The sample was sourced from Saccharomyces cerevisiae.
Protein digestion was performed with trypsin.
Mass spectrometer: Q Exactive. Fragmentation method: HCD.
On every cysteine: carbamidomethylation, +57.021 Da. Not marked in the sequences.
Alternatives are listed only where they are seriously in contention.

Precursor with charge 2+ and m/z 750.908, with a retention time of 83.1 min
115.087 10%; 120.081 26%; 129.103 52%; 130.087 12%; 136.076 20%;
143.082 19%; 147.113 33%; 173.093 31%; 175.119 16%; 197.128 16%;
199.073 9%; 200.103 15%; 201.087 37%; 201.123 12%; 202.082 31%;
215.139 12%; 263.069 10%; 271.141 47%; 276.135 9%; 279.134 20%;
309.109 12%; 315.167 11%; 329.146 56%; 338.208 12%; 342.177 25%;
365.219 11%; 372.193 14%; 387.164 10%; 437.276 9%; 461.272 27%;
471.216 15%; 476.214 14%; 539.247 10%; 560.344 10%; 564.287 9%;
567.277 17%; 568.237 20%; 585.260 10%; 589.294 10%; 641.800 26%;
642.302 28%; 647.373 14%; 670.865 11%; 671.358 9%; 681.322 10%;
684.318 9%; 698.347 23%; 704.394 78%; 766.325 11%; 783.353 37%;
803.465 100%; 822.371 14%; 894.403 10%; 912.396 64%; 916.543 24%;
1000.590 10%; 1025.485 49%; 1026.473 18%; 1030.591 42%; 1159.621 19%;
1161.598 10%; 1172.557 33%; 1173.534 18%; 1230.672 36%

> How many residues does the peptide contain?
The peptide is 15 residues long.

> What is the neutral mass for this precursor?
Applying (m/z − 1.00728) × 2 yields 1499.801 Da.

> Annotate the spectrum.
a2 (115.087); y1-H2O (129.103); y1-NH3 (130.087); b2 (143.082); y1 (147.113); int AQ (200.103); int SN (202.082); b3 (271.141); int SNL (315.167); b4 (342.177); y4 (461.272); b5 (471.216); y5 (560.344); b6-NH3 (568.237); b6 (585.260); y6 (647.373); y13-H2O 2+ (670.865); y13-NH3 2+ (671.358); b7-NH3 (681.322); b7 (698.347); y7 (704.394); y8 (803.465); y9 (916.543); y10 (1030.591); y11 (1159.621); y12 (1230.672)

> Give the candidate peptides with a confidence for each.
1. AAQAENIVGSVSNLK [99%]
Likely co-fragmented peptide: AEQFLETDSDFAK (2+), giving b2 (201.087); b3 (329.146); y3 (365.219); b4 (476.214); y5 (567.277); b5 (589.294); y7 (783.353); y8 (912.396); y9 (1025.485)